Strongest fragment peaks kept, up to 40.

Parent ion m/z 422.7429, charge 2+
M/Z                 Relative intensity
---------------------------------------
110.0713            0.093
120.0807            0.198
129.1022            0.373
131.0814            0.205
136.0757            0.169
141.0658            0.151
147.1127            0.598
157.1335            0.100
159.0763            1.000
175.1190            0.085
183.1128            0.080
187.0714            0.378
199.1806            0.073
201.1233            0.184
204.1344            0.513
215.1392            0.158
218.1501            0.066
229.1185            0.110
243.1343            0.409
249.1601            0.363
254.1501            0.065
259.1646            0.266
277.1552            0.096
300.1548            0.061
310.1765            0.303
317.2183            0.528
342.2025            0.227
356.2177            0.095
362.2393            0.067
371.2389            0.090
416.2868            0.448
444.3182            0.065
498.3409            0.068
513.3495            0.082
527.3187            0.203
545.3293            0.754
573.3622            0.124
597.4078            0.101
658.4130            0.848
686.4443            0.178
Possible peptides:
1) DALEVLGK (0.99)
PTMs: none | Molecular formula: C37H65N9O13 | Error: +1.3 ppm | Cleavages seen: 6 of 7 | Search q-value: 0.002 | Precursor neutral mass: 843.471 Da | Residues whose order the peaks leave open: D1-A2
What each peak is: [(129.1022, "y1-H2O"), (147.1127, "y1"), (159.0763, "a2"), (187.0714, "b2"), (201.1233, "int EV-CO"), (204.1344, "y2"), (215.1392, "int LE-CO"), (229.1185, "int EV"), (243.1343, "int LE"), (300.1548, "b3"), (317.2183, "y3"), (342.2025, "int LEV"), (416.2868, "y4"), (527.3187, "y5-H2O"), (545.3293, "y5"), (658.4130, "y6")]

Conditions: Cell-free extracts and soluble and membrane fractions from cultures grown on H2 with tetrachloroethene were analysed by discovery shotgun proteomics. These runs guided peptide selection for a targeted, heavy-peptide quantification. Digestion: trypsin. The instrument in this experiment was Orbitrap Exploris 480.